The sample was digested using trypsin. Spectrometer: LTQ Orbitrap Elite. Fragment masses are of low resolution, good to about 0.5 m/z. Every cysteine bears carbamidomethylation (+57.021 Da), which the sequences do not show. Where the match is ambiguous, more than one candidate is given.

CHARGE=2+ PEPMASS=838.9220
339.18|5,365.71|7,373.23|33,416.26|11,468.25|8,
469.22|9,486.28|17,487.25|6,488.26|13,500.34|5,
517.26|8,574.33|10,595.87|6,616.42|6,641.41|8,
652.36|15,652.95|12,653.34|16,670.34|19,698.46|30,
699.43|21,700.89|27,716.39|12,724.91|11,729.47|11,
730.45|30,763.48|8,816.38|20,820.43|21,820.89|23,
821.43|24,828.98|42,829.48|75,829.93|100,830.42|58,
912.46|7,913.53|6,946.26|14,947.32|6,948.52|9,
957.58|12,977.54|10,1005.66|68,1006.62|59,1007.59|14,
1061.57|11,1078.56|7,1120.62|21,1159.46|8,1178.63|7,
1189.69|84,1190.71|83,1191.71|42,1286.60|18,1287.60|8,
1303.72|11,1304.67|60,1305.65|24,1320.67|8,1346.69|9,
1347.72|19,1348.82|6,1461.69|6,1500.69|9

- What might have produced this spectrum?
  #1 EVQEAYEVLKDPEK | 0.99

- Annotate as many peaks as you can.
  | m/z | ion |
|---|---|
| 339.18 | b(3)-H2O |
| 373.23 | y(3) |
| 468.25 | b(4)-H2O |
| 469.22 | b(4)-NH3 |
| 486.28 | b(4) |
| 487.25 | b(4) 13C |
| 488.26 | y(4) |
| 616.42 | y(5) |
| 652.95 | b(11)++ |
| 724.91 | y(12)++ |
| 729.47 | y(6) |
| 821.43 | a(7) |
| 829.93 | precursor-H2O++ |
| 948.52 | b(8) |
| 957.58 | y(8) |
| 1061.57 | b(9) |
| 1120.62 | y(9) |
| 1189.69 | b(10) |
| 1191.71 | y(10) |
| 1286.60 | b(11)-H2O |
| 1287.60 | b(11)-H2O 13C |
| 1303.72 | y(11)-NH3 |
| 1304.67 | b(11) |
| 1305.65 | b(11) 13C |
| 1320.67 | y(11) |

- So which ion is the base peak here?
  m/z 829.93 is due to precursor-H2O++, that is, the whole peptide after loss of water.